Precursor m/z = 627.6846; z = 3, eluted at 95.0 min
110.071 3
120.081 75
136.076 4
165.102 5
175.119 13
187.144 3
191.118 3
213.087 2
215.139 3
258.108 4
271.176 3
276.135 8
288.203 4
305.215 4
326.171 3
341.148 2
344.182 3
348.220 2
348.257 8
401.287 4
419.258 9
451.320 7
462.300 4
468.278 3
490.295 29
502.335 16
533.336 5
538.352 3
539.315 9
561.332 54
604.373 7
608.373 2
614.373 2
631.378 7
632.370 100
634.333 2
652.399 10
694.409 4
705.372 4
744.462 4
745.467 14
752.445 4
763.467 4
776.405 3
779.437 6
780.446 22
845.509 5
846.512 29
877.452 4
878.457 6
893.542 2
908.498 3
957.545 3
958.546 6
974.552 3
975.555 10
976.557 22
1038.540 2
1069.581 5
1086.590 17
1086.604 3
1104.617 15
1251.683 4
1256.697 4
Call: (tmtpro)-NAAAFQETLETLIR
Est. probability: 99%
Calculated monoisotopic mass: 1880.0328 Da | Intensity explained: 59% | Backbone bonds with an ion: 13 of 13 | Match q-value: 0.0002 | Species: Rattus norvegicus | Neutral mass: 1880.032 Da | Order not shown by the fragments: none
Assignments:
110.071 3 n/a
120.081 75 imm F
136.076 4 n/a
165.102 5 n/a
175.119 13 y(1)
187.144 3 internal TL-CO
191.118 3 n/a
213.087 2 n/a
215.139 3 internal TL
258.108 4 internal QE
271.176 3 y(2)-NH3
276.135 8 internal FQ
288.203 4 y(2)
305.215 4 whole tag
326.171 3 internal ETL-H2O
341.148 2 n/a
344.182 3 internal ETL
348.220 2 n/a
348.257 8 n/a
401.287 4 y(3)
419.258 9 b(1)
451.320 7 n/a
462.300 4 a(2)
468.278 3 n/a
490.295 29 b(2)
502.335 16 y(4)
533.336 5 a(3)
538.352 3 n/a
539.315 9 n/a
561.332 54 b(3)
604.373 7 a(4)
608.373 2 n/a
614.373 2 n/a
631.378 7 y(5)
632.370 100 b(4)
634.333 2 n/a
652.399 10 n/a
694.409 4 n/a
705.372 4 n/a
744.462 4 y(6)
745.467 14 n/a
752.445 4 n/a
763.467 4 n/a
776.405 3 n/a
779.437 6 b(5)
780.446 22 n/a
845.509 5 y(7)
846.512 29 n/a
877.452 4 n/a
878.457 6 n/a
893.542 2 n/a
908.498 3 n/a
957.545 3 n/a
958.546 6 n/a
974.552 3 y(8)
975.555 10 n/a
976.557 22 n/a
1038.540 2 n/a
1069.581 5 n/a
1086.590 17 n/a
1086.604 3 n/a
1104.617 15 n/a
1251.683 4 n/a
1256.697 4 n/a

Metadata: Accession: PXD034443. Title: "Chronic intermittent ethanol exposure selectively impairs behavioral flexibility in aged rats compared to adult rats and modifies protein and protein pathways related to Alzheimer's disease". The sample derives from Rattus norvegicus. Sample conditions: material: hippocampus; time: aged (70 weeks old at start); tmt mix: ethanol gavage and water gavage rats; fraction: 7. Proteins were subjected to digestion with trypsin. Measured on Q Exactive HF.